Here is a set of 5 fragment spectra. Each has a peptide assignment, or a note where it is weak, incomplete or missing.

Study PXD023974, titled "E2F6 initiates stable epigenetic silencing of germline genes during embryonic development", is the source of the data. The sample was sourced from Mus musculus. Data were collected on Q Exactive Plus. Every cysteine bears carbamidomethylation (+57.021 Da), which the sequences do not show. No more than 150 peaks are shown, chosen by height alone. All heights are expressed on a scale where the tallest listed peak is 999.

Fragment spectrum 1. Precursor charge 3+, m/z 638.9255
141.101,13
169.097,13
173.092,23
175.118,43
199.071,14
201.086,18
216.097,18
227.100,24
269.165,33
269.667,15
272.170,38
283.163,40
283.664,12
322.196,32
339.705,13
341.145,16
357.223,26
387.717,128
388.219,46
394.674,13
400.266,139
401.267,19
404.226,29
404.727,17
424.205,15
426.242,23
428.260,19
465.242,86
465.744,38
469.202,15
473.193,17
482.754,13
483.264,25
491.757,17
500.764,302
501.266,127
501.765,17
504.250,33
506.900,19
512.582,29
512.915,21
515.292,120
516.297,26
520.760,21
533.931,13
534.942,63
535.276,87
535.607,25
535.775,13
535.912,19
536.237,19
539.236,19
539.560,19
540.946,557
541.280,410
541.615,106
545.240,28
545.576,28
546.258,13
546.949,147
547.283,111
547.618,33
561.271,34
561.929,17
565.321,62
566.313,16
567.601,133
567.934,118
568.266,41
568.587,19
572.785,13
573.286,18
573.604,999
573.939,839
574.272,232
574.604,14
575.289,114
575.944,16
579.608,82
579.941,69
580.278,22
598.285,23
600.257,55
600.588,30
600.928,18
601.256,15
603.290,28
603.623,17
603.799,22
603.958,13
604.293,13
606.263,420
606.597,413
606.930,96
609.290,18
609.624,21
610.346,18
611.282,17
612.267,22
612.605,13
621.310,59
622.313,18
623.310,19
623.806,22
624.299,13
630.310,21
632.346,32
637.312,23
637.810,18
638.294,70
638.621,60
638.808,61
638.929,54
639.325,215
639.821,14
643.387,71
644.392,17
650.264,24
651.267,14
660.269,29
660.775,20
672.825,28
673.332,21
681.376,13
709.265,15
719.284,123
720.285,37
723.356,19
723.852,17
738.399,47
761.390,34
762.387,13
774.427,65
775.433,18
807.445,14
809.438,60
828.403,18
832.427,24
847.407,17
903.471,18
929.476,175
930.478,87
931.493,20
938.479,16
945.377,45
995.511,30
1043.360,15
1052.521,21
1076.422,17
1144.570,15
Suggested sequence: LSRS(+79.97)GS(+79.97)S(+79.97)PEMKDKPR - very likely, 85% / LS(+79.97)RSGS(+79.97)S(+79.97)PEMKDKPR - long shot, 15%
Bonds covered: 9 of 14
Measured neutral mass: 1913.755 Da
Ion assignments (top candidate): [(175.118, "y1+"), (272.170, "y2+"), (322.196, "y5++"), (357.223, "b3+"), (387.717, "y6++"), (388.219, "y6++ 13C"), (400.266, "y3+"), (401.267, "y3+ 13C"), (426.242, "b4-H3PO4+"), (483.264, "b5-H3PO4+"), (491.757, "y8-H2O++"), (500.764, "y8++"), (501.266, "y8++ 13C"), (501.765, "y8++ 13C2"), (515.292, "y4+"), (516.297, "y4+ 13C"), (535.276, "y9-H3PO4++"), (535.775, "y9-H3PO4++ 13C"), (601.256, "PEMKD internal"), (606.263, "precursor-H3PO4+++"), (606.597, "precursor-H3PO4+++ 13C"), (606.930, "precursor-H3PO4+++ 13C2"), (638.929, "precursor+++"), (643.387, "y5+"), (644.392, "y5+ 13C"), (650.264, "b6-H3PO4+"), (651.267, "b6-H3PO4+ 13C"), (709.265, "b12-H3PO4++"), (774.427, "y6+"), (775.433, "y6+ 13C"), (903.471, "y7+"), (1043.360, "b9-H3PO4+")]

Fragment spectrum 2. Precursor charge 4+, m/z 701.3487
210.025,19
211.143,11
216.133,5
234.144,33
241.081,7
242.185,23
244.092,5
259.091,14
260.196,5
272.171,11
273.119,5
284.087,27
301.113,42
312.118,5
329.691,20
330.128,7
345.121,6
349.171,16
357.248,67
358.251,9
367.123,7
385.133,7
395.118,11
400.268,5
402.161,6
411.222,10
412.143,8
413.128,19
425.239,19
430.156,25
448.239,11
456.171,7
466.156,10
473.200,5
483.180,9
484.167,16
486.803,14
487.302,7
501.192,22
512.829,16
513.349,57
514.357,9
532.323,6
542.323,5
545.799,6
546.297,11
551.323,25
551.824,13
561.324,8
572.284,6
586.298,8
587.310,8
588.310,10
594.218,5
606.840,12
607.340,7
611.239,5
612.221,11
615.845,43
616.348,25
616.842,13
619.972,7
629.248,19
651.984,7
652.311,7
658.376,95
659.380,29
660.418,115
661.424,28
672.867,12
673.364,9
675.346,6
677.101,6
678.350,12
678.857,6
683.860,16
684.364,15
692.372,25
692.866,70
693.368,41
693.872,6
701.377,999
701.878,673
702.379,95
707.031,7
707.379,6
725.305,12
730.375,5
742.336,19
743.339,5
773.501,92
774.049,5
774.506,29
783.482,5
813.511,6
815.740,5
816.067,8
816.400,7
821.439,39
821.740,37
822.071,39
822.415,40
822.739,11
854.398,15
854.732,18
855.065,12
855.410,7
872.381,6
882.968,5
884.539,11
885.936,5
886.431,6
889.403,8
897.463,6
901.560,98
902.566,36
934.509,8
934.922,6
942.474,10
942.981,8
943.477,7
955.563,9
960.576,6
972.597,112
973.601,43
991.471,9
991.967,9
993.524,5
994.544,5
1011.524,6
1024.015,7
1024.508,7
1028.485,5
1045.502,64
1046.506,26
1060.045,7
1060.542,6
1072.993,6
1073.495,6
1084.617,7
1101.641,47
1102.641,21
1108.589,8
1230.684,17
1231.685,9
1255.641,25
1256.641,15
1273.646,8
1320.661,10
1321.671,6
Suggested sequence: LKSGMS(+79.97)PEQSKTKPDSSIYPLVDSK - likely, 80% / LKS(+79.97)GMSPEQSKTKPDSSIYPLVDSK - long shot, 15%
Measured neutral mass: 2801.366 Da
Ion assignments (top candidate): [(216.133, "y2-H2O+"), (234.144, "y2+"), (242.185, "b2+"), (329.691, "y6++"), (349.171, "y3+"), (411.222, "y7++"), (425.239, "PLVD internal"), (448.239, "y4+"), (561.324, "y5+"), (586.298, "b6-H3PO4+"), (658.376, "y6+"), (659.380, "y6+ 13C"), (692.866, "b13-H3PO4++"), (693.368, "b13-H3PO4++ 13C"), (693.872, "b13-H3PO4++ 13C2"), (707.031, "y19+++"), (821.439, "y7+"), (854.398, "y23+++"), (854.732, "y23+++ 13C"), (855.065, "y23+++ 13C2"), (855.410, "y23+++ 13C3"), (882.968, "y16++"), (885.936, "b17-H3PO4++"), (886.431, "b17-H3PO4++ 13C"), (934.922, "b17++"), (942.474, "b18-H3PO4++"), (942.981, "b18-H3PO4++ 13C"), (943.477, "b18-H3PO4++ 13C2"), (991.471, "b18++"), (991.967, "b18++ 13C"), (1011.524, "y18++"), (1024.015, "b19-H3PO4++"), (1024.508, "b19-H3PO4++ 13C"), (1060.045, "y19++"), (1060.542, "y19++ 13C"), (1072.993, "b19++"), (1073.495, "b19++ 13C"), (1108.589, "y10+"), (1320.661, "y12+"), (1321.671, "y12+ 13C")]

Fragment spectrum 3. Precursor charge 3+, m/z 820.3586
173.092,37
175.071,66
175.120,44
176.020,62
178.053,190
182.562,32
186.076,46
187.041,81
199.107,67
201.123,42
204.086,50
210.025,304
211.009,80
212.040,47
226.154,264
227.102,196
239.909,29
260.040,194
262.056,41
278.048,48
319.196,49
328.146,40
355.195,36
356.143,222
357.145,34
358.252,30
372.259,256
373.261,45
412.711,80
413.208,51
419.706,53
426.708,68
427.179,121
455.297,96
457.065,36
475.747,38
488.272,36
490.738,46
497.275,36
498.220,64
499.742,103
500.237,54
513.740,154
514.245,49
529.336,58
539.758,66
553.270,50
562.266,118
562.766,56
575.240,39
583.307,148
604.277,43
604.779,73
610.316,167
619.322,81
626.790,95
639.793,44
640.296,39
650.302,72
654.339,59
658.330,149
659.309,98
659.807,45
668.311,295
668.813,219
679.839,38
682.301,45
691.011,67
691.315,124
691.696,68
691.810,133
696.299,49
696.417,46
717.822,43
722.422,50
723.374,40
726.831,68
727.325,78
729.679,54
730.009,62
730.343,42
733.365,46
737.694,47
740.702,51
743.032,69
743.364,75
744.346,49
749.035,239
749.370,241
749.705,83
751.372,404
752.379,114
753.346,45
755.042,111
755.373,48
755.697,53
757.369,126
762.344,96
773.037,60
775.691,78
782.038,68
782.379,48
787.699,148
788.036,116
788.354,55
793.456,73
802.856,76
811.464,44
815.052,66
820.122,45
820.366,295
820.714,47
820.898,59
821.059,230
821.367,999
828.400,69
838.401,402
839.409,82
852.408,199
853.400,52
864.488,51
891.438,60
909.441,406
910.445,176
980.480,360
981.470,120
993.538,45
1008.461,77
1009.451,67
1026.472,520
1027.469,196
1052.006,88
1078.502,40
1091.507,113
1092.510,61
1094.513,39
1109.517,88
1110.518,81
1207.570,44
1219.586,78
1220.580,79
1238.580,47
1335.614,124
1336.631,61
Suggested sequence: SSPKEEVAS(+79.97)EPEEAASPTT(+79.97)PKK - near certain, 99%
Bonds covered: 11 of 21
Measured neutral mass: 2458.054 Da
Ion assignments: [(175.071, "b2+"), (199.107, "PT internal"), (226.154, "PK internal"), (227.102, "EP internal"), (355.195, "PKE internal"), (356.143, "EPE internal"), (357.145, "EPE internal 13C"), (372.259, "y3+"), (373.261, "y3+ 13C"), (419.706, "y7++"), (427.179, "PEEA internal"), (455.297, "y4-H3PO4+"), (490.738, "y9++"), (498.220, "PEEAA internal"), (513.740, "b10-H3PO4++"), (514.245, "b10-H3PO4++ 13C"), (553.270, "y4+"), (562.266, "b11-H3PO4++"), (562.766, "b11-H3PO4++ 13C"), (583.307, "PKEEV internal"), (619.322, "y12-H3PO4++"), (626.790, "b12-H3PO4++"), (654.339, "PKEEVA internal"), (659.309, "y12-H2O++"), (659.807, "y12-H2O++ 13C"), (668.311, "y12++"), (668.813, "y12++ 13C"), (691.315, "b13-H3PO4++"), (691.810, "b13-H3PO4++ 13C"), (726.831, "b14-H3PO4++"), (727.325, "b14-H3PO4++ 13C"), (733.365, "y6-H2O+"), (751.372, "y6+"), (752.379, "y6+ 13C"), (757.369, "b7+"), (762.344, "b15-H3PO4++"), (787.699, "precursor-H3PO4+++"), (788.036, "precursor-H3PO4+++ 13C"), (802.856, "y15-H3PO4++"), (811.464, "y8-H3PO4+"), (820.366, "precursor+++"), (820.714, "precursor+++ 13C"), (828.400, "b8+"), (838.401, "y7+"), (839.409, "y7+ 13C"), (891.438, "y8-H2O+"), (909.441, "y8+"), (910.445, "y8+ 13C"), (980.480, "y9+"), (981.470, "y9+ 13C"), (1026.472, "b10-H3PO4+"), (1027.469, "b10-H3PO4+ 13C"), (1091.507, "y10-H2O+"), (1092.510, "y10-H2O+ 13C"), (1109.517, "y10+"), (1110.518, "y10+ 13C"), (1335.614, "y12+"), (1336.631, "y12+ 13C")]

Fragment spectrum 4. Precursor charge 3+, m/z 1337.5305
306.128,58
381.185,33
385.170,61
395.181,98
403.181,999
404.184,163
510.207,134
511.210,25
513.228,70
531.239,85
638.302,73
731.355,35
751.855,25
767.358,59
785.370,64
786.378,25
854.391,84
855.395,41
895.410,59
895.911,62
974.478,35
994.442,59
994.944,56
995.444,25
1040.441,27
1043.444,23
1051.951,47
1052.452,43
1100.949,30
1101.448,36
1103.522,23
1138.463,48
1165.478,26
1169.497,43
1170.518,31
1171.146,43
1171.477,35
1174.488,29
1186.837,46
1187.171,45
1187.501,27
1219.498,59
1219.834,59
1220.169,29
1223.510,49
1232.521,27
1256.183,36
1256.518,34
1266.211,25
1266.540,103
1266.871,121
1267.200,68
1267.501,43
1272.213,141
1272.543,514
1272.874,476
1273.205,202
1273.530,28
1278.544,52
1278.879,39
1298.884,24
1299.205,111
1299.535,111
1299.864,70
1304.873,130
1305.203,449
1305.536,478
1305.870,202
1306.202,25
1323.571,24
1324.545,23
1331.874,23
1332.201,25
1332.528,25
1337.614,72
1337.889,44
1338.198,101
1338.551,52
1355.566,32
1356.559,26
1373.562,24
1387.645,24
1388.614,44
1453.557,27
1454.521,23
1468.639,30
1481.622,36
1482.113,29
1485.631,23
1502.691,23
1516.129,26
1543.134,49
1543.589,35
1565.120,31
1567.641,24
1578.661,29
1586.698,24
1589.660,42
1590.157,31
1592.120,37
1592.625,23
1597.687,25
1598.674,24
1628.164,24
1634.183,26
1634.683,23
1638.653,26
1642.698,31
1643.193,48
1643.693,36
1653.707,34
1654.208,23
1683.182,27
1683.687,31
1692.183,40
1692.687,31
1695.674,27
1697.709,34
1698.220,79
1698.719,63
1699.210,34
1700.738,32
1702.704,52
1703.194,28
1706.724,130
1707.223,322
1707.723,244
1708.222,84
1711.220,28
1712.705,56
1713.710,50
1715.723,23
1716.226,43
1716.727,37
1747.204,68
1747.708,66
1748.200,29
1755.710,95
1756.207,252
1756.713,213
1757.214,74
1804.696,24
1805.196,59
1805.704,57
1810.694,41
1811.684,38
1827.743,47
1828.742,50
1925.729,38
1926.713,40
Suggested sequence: WAHDKFS(+79.97)GEEGEIEDDES(+79.97)GTENREEKDSLQPSAE - very likely, 95% / WAHDKFS(+79.97)GEEGEIEDDESGT(+79.97)ENREEKDSLQPSAE - long shot, 5%
Bonds covered: 18 of 33
Measured neutral mass: 4009.570 Da
Ion assignments (top candidate): [(306.128, "y3+"), (381.185, "HDK internal"), (385.170, "y4-H2O+"), (395.181, "b3+"), (403.181, "y4+"), (404.184, "y4+ 13C"), (510.207, "b4+"), (511.210, "b4+ 13C"), (513.228, "y5-H2O+"), (531.239, "y5+"), (638.302, "b5+"), (731.355, "y7+"), (751.855, "y13++"), (767.358, "b6-H2O+"), (785.370, "b6+"), (786.378, "b6+ 13C"), (854.391, "b7-H3PO4+"), (855.395, "b7-H3PO4+ 13C"), (895.410, "y16++"), (895.911, "y16++ 13C"), (974.478, "y9+"), (994.442, "y18-H3PO4++"), (994.944, "y18-H3PO4++ 13C"), (995.444, "y18-H3PO4++ 13C2"), (1040.441, "b9-H3PO4+"), (1043.444, "y18++"), (1051.951, "y19-H3PO4++"), (1052.452, "y19-H3PO4++ 13C"), (1100.949, "y19++"), (1101.448, "y19++ 13C"), (1103.522, "y10+"), (1138.463, "b9+"), (1169.497, "b10-H3PO4+"), (1170.518, "b10-H3PO4+ 13C"), (1267.501, "b10+"), (1304.873, "precursor-H3PO4+++"), (1305.203, "precursor-H3PO4+++ 13C"), (1305.536, "precursor-H3PO4+++ 13C2"), (1305.870, "precursor-H3PO4+++ 13C3"), (1323.571, "y24-H3PO4++"), (1331.874, "precursor-NH3+++"), (1332.201, "precursor-NH3+++ 13C"), (1332.528, "precursor-NH3+++ 13C2"), (1355.566, "b12-H3PO4+"), (1356.559, "b12-H3PO4+ 13C"), (1453.557, "b12+"), (1454.521, "b24++"), (1468.639, "b13-H3PO4+"), (1502.691, "y13+"), (1597.687, "b14-H3PO4+"), (1598.674, "b14-H3PO4+ 13C"), (1695.674, "b14+"), (1712.705, "b15-H3PO4+"), (1713.710, "b15-H3PO4+ 13C"), (1715.723, "y15-NH3+"), (1716.727, "y15-NH3+ 13C"), (1755.710, "b30-H3PO4++"), (1756.207, "b30-H3PO4++ 13C"), (1756.713, "b30-H3PO4++ 13C2"), (1757.214, "b30-H3PO4++ 13C3"), (1804.696, "b30++"), (1805.196, "b30++ 13C"), (1805.704, "b30++ 13C2"), (1810.694, "b15+"), (1811.684, "b15+ 13C"), (1827.743, "b16-H3PO4+"), (1828.742, "b16-H3PO4+ 13C"), (1925.729, "b16+"), (1926.713, "b16+ 13C")]

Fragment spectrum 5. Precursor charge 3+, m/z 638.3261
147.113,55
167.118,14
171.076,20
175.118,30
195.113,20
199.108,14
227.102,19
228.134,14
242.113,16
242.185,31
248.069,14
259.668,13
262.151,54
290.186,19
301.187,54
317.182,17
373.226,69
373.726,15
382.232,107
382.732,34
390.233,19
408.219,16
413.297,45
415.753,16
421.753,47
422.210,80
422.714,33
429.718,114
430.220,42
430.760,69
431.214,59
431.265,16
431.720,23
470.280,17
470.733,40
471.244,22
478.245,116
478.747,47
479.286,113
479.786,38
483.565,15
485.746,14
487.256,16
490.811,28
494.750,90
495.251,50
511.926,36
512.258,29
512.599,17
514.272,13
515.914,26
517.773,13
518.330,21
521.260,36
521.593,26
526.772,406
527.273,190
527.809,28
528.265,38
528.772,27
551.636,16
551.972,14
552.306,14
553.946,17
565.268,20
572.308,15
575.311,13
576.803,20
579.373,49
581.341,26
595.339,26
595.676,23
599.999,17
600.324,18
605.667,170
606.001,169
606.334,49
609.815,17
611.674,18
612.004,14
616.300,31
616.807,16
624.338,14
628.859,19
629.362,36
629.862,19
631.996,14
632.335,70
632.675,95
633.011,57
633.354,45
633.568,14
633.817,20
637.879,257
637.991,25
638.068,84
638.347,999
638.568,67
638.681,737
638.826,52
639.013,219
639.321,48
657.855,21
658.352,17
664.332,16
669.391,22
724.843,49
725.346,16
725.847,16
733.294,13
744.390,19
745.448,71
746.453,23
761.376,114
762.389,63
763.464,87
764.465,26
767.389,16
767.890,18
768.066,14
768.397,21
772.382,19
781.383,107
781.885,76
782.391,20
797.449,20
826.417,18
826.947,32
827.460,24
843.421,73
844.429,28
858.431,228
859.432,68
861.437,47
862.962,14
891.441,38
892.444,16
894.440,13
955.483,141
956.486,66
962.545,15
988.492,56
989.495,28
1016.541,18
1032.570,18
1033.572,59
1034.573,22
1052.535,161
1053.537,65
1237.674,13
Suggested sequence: KRKPS(+79.97)PSPPPPTATESR - very likely, 95%
Bonds covered: 8 of 16
Measured neutral mass: 1911.956 Da
Ion assignments: [(167.118, "PP-CO internal"), (175.118, "y1+"), (195.113, "PP internal"), (199.108, "PT internal"), (262.151, "y2+"), (290.186, "b5-H3PO4++"), (382.232, "b7-H3PO4++"), (382.732, "b7-H3PO4++ 13C"), (413.297, "b3+"), (422.210, "b7-H2O++"), (422.714, "b7-H2O++ 13C"), (429.718, "y8++"), (430.220, "y8++ 13C"), (430.760, "b8-H3PO4++"), (431.265, "b8-H3PO4++ 13C"), (478.245, "y9++"), (478.747, "y9++ 13C"), (479.286, "b9-H3PO4++"), (479.786, "b9-H3PO4++ 13C"), (526.772, "y10++"), (527.273, "y10++ 13C"), (527.809, "b10-H3PO4++"), (576.803, "b10++"), (579.373, "b5-H3PO4+"), (605.667, "precursor-H3PO4+++"), (606.001, "precursor-H3PO4+++ 13C"), (606.334, "precursor-H3PO4+++ 13C2"), (609.815, "y12-H2O++"), (664.332, "y6+"), (761.376, "y7+"), (762.389, "y7+ 13C"), (763.464, "b7-H3PO4+"), (764.465, "b7-H3PO4+ 13C"), (826.417, "b15++"), (843.421, "b7-H2O+"), (844.429, "b7-H2O+ 13C"), (858.431, "y8+"), (859.432, "y8+ 13C"), (861.437, "b7+"), (955.483, "y9+"), (956.486, "y9+ 13C"), (1052.535, "y10+"), (1053.537, "y10+ 13C")]